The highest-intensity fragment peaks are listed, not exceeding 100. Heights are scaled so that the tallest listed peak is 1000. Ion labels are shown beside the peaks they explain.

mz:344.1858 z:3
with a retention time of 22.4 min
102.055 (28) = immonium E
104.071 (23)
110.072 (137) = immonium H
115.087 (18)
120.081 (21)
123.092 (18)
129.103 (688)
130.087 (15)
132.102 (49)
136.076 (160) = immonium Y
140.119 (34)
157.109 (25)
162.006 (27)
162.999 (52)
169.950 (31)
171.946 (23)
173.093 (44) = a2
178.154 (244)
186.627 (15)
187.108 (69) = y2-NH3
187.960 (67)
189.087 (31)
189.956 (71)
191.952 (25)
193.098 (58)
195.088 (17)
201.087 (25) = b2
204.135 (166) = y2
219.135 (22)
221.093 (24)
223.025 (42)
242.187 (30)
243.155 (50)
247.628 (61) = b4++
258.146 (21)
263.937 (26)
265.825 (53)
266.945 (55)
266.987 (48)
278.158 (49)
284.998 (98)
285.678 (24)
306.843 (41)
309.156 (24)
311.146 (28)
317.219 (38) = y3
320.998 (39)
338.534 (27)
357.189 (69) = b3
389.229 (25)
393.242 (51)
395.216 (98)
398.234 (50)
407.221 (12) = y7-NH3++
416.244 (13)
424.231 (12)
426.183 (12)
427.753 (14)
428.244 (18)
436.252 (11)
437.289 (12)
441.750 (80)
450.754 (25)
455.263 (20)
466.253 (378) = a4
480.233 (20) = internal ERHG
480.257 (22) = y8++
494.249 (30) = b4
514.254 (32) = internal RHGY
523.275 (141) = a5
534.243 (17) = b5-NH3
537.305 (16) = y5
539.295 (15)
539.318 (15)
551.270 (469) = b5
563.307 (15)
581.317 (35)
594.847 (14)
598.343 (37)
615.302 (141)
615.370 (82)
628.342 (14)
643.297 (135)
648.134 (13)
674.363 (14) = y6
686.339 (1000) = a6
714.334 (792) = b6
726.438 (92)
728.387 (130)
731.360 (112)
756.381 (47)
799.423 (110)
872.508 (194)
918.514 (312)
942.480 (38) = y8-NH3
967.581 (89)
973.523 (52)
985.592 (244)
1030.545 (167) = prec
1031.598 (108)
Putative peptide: AERHGYIKG
Confidence in the match: very strong, 99%
Elemental formula: C45H71N15O13; Monoisotopic mass: 1029.5356 Da; Precursor mass error: -0.0 ppm; Backbone bonds with an ion: 7 of 8; Taxon: Homo sapiens

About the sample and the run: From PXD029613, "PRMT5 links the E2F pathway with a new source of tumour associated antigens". Organism: Homo sapiens. Conditions of this sample: strain: HCT116; material: colon cancer cells. No digest: the peptides were measured without adding a protease. The mass spectrometer was Orbitrap Fusion Lumos.